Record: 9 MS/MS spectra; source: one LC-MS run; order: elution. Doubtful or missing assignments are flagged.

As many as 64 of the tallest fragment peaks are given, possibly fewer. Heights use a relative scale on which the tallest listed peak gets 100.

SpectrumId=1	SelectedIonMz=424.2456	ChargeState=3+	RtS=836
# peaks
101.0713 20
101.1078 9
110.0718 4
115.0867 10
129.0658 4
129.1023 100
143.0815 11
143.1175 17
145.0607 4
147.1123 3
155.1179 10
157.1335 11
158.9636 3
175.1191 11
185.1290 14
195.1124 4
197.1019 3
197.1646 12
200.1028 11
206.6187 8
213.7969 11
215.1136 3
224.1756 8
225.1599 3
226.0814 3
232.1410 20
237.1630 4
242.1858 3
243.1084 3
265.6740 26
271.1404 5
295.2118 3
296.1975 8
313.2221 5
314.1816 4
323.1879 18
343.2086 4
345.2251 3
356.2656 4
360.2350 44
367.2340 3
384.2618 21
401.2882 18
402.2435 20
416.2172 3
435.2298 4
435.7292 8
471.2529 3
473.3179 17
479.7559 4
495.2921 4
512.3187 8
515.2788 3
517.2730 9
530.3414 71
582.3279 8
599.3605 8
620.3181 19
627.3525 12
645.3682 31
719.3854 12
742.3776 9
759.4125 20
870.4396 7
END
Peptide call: KLAAQNN[Deamidated]GIGRK [confident, 99%]
Precursor mass error: -0.3 ppm | Share of listed intensity explained: 69% | Bond coverage: 9 of 11 | Order not fixed by the main ion series: K1-L2, G10-R11
Annotated peaks: immonium Q (101.0713); a(1) (101.1078); AA-CO internal (115.0867); y(1)-H2O (129.1023); AA internal (143.0815); y(1) (147.1123); LA-CO internal (157.1335); LA internal (185.1290); AQ internal (200.1028); QN-CO internal (215.1136); b(2)-H2O (224.1756); b(2)-NH3 (225.1599); y(4)^2+ (237.1630); b(2) (242.1858); QN internal (243.1084); y(5)^2+ (265.6740); AAQ internal (271.1404); b(3)-H2O (295.2118); b(3)-NH3 (296.1975); b(3) (313.2221); y(6)^2+ (323.1879); y(3)-NH3 (343.2086); a(4) (356.2656); y(3) (360.2350); b(4)-NH3 (367.2340); b(4) (384.2618); y(8)-NH3^2+ (435.7292); y(4) (473.3179); y(9)^2+ (479.7559); b(5)-NH3 (495.2921); b(5) (512.3187); y(10)^2+ (515.2788); y(5) (530.3414); y(6) (645.3682); y(7)-NH3 (742.3776); y(7) (759.4125); y(8)-NH3 (870.4396)

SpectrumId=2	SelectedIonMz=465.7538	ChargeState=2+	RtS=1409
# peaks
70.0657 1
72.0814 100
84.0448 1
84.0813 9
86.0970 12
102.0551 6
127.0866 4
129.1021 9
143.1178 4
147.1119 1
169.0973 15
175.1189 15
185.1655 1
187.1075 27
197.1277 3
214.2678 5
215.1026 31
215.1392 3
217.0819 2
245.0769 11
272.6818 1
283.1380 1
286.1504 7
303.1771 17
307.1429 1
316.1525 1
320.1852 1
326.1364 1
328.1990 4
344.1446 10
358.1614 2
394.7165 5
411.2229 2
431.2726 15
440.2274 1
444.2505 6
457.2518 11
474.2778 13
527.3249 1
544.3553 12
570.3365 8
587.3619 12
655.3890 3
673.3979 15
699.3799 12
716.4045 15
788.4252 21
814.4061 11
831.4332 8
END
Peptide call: VDELK[Carbamyl]QR [probable, 90%]
Precursor mass error: +0.0 ppm | Share of listed intensity explained: 70% | Bond coverage: 6 of 6 | Order not fixed by the main ion series: none
Annotated peaks: immonium V (72.0814); immonium E-H2O (84.0448); immonium L/I (86.0970); immonium E (102.0551); y(1) (175.1189); a(2) (187.1075); b(2) (215.1026); DE-CO internal (217.0819); DE internal (245.0769); y(2)-NH3 (286.1504); y(2) (303.1771); a(3) (316.1525); b(3)-H2O (326.1364); b(3) (344.1446); DEL internal (358.1614); y(3)-NH3 (457.2518); y(3) (474.2778); y(4)-NH3 (570.3365); y(4) (587.3619); y(5)-NH3 (699.3799); y(5) (716.4045); y(6)-NH3 (814.4061); y(6) (831.4332)

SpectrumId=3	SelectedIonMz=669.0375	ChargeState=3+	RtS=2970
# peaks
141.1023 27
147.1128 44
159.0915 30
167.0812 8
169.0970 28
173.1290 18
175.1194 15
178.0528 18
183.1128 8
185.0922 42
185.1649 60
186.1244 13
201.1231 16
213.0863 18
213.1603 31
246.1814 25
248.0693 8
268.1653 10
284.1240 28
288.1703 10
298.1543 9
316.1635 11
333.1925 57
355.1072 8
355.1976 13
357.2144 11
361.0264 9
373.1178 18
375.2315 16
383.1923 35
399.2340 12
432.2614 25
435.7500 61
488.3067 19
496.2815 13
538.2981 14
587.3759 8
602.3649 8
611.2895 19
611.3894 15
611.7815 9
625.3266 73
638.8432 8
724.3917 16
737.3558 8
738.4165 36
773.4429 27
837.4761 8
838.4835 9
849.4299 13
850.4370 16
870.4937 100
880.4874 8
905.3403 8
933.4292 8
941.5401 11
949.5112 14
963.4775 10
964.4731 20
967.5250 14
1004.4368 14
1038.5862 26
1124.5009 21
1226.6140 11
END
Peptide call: VIVK[Carbamidomethyl]NPDGSPAPGEVIEVK [likely, 70%]
Annotated peaks: y(1) (147.1128); a(2) (185.1649); b(2) (213.1603); y(2) (246.1814); PGE internal (284.1240); y(3)-H2O (357.2144); PGEV internal (383.1923); VK[Carbamidomethyl]N internal (399.2340); y(8)^2+ (435.7500); y(4) (488.3067); y(5) (587.3759); b(5) (611.3894); y(7) (773.4429); y(8) (870.4937); b(8) (880.4874); y(9) (941.5401); b(9)-H2O (949.5112); b(9) (967.5250); y(10) (1038.5862)

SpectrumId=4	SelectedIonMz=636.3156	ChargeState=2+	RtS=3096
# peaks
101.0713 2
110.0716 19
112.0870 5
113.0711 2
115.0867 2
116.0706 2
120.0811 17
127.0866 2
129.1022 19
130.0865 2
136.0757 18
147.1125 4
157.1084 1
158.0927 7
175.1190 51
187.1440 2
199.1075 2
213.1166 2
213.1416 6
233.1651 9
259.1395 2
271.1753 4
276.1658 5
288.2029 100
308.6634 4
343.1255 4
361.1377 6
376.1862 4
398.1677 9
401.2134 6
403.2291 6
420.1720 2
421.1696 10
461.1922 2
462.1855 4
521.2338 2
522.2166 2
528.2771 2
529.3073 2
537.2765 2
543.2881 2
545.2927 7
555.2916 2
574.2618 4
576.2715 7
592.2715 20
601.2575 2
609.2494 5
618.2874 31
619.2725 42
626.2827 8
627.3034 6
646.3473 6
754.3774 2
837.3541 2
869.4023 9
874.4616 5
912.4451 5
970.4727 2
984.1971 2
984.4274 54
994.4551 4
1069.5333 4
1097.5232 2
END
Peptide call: FIDIDKDDLR + a sodium ion in place of a proton (+21.982 Da) (site open) [probable, 90%]
Annotated peaks: immonium R-NH3 (112.0870); immonium F (120.0811); y(1)-H2O (157.1084); y(1)-NH3 (158.0927); y(1) (175.1190); a(2) (233.1651); y(2)-NH3 (271.1753); y(2) (288.2029); b(3) (398.1677); y(3) (403.2291); b(5) (626.2827); p-H2O^2+ (627.3034); y(5) (646.3473); b(6) (754.3774); b(7) (869.4023); y(7) (874.4616); b(8) (984.4274); y(8)-NH3 (994.4551); b(9) (1097.5232)

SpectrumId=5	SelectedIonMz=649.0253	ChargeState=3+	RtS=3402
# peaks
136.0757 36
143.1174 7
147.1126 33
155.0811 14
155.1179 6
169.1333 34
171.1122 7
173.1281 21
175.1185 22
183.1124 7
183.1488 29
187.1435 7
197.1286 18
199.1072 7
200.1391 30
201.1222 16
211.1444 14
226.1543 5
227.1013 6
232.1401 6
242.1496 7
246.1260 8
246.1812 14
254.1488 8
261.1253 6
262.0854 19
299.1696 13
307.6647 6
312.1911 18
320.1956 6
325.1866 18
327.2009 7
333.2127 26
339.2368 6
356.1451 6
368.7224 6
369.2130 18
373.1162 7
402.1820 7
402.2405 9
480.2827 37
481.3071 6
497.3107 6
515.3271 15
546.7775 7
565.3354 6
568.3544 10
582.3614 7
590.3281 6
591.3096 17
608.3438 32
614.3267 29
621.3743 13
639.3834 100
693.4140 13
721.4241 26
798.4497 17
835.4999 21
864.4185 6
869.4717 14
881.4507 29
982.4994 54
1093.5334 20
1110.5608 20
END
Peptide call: AAKPITGPVQTC[Carbamidomethyl]IQFSVK [likely, 75%]
Annotated peaks: y(1) (147.1126); GP internal (155.0811); PV-CO internal (169.1333); PI-CO internal (183.1488); PV internal (197.1286); AK internal (200.1391); PI internal (211.1444); KP internal (226.1543); IQ internal (242.1496); y(2) (246.1812); b(3)-NH3 (254.1488); TC[Carbamidomethyl] internal (262.0854); PIT internal (312.1911); b(7)^2+ (320.1956); PVQ internal (325.1866); y(3) (333.2127); KPI internal (339.2368); b(8)^2+ (368.7224); PITG internal (369.2130); C[Carbamidomethyl]IQ internal (402.1820); y(4) (480.2827); b(5) (481.3071); y(9)-H2O^2+ (546.7775); b(6)-NH3 (565.3354); b(6) (582.3614); y(5)-H2O (590.3281); y(5)-NH3 (591.3096); y(5) (608.3438); b(7)-H2O (621.3743); b(7) (639.3834); y(6) (721.4241); b(9) (835.4999); y(7)-NH3 (864.4185); y(7) (881.4507); y(8) (982.4994); y(9)-NH3 (1093.5334); y(9) (1110.5608)

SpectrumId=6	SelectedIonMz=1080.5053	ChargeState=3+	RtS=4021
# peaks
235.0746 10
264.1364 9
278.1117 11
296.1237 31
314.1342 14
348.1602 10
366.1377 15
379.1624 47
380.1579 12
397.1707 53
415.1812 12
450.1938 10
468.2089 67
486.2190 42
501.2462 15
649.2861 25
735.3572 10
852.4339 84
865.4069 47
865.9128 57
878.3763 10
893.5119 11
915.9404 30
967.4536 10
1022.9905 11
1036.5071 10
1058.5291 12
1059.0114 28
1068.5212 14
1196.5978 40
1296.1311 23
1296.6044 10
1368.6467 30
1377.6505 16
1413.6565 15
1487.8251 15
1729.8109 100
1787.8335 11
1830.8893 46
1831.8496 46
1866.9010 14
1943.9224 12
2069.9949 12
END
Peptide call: DPTTAYSNC[Carbamidomethyl]IATITPYTGDKTDHTIYYR with an M+1 precursor [likely, 70%] / DPTTAYSN[Deamidated]C[Carbamidomethyl]IATITPYTGDKTDHTIYYR [unlikely, 30%]
Annotated peaks for the leading candidate: b(3)-H2O (296.1237); b(3) (314.1342); b(4)-H2O (397.1707); b(4) (415.1812); b(5)-H2O (468.2089); b(5) (486.2190); y(3) (501.2462); b(6) (649.2861); y(12)^2+ (735.3572); y(6) (852.4339); y(14)^2+ (865.4069); y(14)^2+ isotope (865.9128); y(15)^2+ (915.9404); y(7) (967.4536); y(17)^2+ (1022.9905); y(18)^2+ (1058.5291); y(8) (1068.5212); y(9) (1196.5978); y(11) (1368.6467); y(14) (1729.8109); y(15) (1830.8893); y(16) (1943.9224)

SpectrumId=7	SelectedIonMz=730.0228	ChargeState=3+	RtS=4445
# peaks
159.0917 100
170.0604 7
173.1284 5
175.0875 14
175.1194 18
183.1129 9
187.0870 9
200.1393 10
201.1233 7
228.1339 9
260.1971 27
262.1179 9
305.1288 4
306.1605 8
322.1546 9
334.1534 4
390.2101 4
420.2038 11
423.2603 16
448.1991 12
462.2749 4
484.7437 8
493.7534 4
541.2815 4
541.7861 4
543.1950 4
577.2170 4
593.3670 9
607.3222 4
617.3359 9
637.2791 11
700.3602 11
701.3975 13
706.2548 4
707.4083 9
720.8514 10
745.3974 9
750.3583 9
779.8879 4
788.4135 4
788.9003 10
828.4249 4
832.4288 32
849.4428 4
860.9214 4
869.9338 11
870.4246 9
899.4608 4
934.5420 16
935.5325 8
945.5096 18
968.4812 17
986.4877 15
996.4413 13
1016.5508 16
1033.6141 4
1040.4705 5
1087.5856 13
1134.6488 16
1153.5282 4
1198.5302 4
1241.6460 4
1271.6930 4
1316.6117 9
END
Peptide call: GGFWYGSC[Carbamidomethyl]HTVNINGLYLK with an M+2 precursor [confident, 99%]
Share of listed intensity explained: 38% | Bond coverage: 11 of 18 | Order not fixed by the main ion series: G1-F3, G6-C8, N12-I13, G15-L16, L18-K19
Annotated peaks: immonium W (159.0917); y(2) (260.1971); b(3) (262.1179); a(4) (420.2038); y(3) (423.2603); b(4) (448.1991); y(5) (593.3670); y(6) (707.4083); y(14)-NH3^2+ (779.8879); y(14)^2+ (788.4135); y(15)-H2O^2+ (860.9214); y(15)^2+ (869.9338); y(8) (934.5420); y(9) (1033.6141); y(10) (1134.6488); y(11) (1271.6930)

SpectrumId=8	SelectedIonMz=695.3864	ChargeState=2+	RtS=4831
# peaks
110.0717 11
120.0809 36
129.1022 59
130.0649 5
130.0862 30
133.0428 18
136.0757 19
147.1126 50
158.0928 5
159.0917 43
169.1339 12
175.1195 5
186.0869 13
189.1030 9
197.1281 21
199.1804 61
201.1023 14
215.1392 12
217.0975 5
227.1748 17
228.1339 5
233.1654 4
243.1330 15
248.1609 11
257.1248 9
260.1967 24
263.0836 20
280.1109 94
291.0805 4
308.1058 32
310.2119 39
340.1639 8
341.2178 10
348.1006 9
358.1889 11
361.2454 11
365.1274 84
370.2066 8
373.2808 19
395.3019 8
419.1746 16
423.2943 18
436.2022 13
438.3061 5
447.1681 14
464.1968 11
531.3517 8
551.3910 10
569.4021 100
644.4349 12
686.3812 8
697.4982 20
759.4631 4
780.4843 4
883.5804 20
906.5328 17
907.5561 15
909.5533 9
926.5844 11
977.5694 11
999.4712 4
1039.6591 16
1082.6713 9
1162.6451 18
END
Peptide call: C[Carbamidomethyl]FGVWK[Carbamyl]PVLLK [likely, 65%]
Annotated peaks: immonium F (120.0809); y(1)-H2O (129.1022); y(1)-NH3 (130.0862); a(1) (133.0428); y(1) (147.1126); immonium W (159.0917); PV-CO internal (169.1339); PV internal (197.1281); LL-CO internal (199.1804); LL internal (227.1748); y(2) (260.1967); a(2) (280.1109); b(2) (308.1058); PVL internal (310.2119); WK[Carbamyl] internal (358.1889); b(3) (365.1274); y(3) (373.2808); PVLL internal (423.2943); a(4) (436.2022); b(4) (464.1968); y(5) (569.4021); p-H2O^2+ (686.3812); y(7)-NH3 (909.5533); y(7) (926.5844); y(9) (1082.6713)

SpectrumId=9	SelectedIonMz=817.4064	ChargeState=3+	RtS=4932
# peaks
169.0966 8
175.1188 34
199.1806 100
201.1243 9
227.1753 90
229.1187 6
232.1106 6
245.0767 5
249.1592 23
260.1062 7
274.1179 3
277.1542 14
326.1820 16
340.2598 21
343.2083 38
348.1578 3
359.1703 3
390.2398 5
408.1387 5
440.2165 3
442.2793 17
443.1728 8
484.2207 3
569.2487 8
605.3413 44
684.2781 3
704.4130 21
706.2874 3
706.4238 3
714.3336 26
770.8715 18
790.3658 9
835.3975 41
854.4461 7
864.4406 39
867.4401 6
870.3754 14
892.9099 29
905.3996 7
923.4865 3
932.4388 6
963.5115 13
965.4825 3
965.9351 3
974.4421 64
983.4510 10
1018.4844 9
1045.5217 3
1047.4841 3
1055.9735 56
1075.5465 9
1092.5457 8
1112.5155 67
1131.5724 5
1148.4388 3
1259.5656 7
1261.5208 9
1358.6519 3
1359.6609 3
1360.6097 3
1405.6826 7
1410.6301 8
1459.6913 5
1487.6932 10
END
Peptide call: LILYYDEIPSEEVC[Carbamidomethyl]VYVPAR + a sodium ion in place of a proton (+21.982 Da) (site open) [probable, 90%]
Annotated peaks: PA internal (169.0966); y(1) (175.1188); a(2) (199.1806); EV-CO internal (201.1243); b(2) (227.1753); EV internal (229.1187); VC[Carbamidomethyl]-CO internal (232.1106); LY-CO internal (249.1592); VC[Carbamidomethyl] internal (260.1062); LY internal (277.1542); y(3)-NH3 (326.1820); b(3) (340.2598); y(3) (343.2083); ILY internal (390.2398); LYY internal (440.2165); y(4) (442.2793); y(5) (605.3413); y(6) (704.4130); y(14)^2+ (835.3975); y(7) (864.4406); y(15)^2+ (892.9099); b(7) (932.4388); y(8) (963.5115); y(16)-NH3^2+ (965.9351); y(16)^2+ (974.4421); b(8) (1045.5217); y(17)^2+ (1055.9735); y(9) (1092.5457); y(18)^2+ (1112.5155); b(11) (1358.6519); b(11) isotope (1359.6609); y(12) (1405.6826); a(12) (1459.6913); b(12) (1487.6932)

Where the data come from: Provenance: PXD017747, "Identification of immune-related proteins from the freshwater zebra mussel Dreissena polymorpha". Sample from Dreissena polymorpha. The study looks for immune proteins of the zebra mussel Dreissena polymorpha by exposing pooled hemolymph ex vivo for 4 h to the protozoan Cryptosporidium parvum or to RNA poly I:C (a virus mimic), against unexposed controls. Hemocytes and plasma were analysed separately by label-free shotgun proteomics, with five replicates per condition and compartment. Proteins were digested with trypsin. Data acquired on Q Exactive HF.